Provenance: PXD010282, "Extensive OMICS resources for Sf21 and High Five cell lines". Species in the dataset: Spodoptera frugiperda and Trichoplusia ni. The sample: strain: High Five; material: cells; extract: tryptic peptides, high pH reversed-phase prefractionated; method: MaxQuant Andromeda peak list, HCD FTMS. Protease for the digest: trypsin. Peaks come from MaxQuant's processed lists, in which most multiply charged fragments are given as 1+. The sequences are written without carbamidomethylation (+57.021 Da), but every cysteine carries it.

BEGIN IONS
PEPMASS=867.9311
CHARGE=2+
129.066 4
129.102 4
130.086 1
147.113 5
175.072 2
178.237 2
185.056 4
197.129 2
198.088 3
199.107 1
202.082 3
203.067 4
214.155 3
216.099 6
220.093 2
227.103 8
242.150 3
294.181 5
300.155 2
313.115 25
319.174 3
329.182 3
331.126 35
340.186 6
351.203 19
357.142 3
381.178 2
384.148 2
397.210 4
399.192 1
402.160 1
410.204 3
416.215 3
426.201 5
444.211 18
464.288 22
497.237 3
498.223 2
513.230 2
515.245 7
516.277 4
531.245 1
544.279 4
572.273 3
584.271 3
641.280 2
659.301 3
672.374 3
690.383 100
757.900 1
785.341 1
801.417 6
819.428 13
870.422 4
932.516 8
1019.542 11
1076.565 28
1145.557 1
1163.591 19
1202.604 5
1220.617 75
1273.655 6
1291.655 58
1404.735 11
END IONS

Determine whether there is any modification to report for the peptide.
No modification to report.

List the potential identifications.
DSQLAGSGSLEPEIGFK [99%]

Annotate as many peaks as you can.
* 147.113 = y1
* 294.181 = y2
* 351.203 = y3
* 464.288 = y4
* 690.383 = y6
* 819.428 = y7
* 932.516 = y8
* 1019.542 = y9
* 1076.565 = y10
* 1163.591 = y11
* 1220.617 = y12
* 1291.655 = y13
* 1404.735 = y14
* 203.067 = b2
* 331.126 = b3
* 444.211 = b4
* 515.245 = b5
* 572.273 = b6
* 659.301 = b7
* 129.102 = y1-H2O
* 130.086 = y1-NH3
* 672.374 = y6-H2O
* 801.417 = y7-H2O
* 1202.604 = y12-H2O
* 1273.655 = y13-H2O
* 757.900 = y15-H2O++
* 185.056 = b2-H2O
* 313.115 = b3-H2O
* 426.201 = b4-H2O
* 497.237 = b5-H2O
* 498.223 = b5-NH3
* 785.341 = b9-H2O
* 175.072 = a2
* 416.215 = a4
* 129.066 = int. AG
* 198.088 = int. SQ-H2O
* 199.107 = int. EP-CO
* 202.082 = int. GSG
* 214.155 = int. QL-CO
* 216.099 = int. SQ
* 227.103 = int. EP
* 242.150 = int. QL
* 300.155 = int. EIG
* 329.182 = int. SQL
* 340.186 = int. LEP
* 397.210 = int. PEIG
* 544.279 = int. PEIGF

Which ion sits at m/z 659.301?
For m/z 659.301, the assignment is b7: the first 7 residues (DSQLAGS), charge 1+.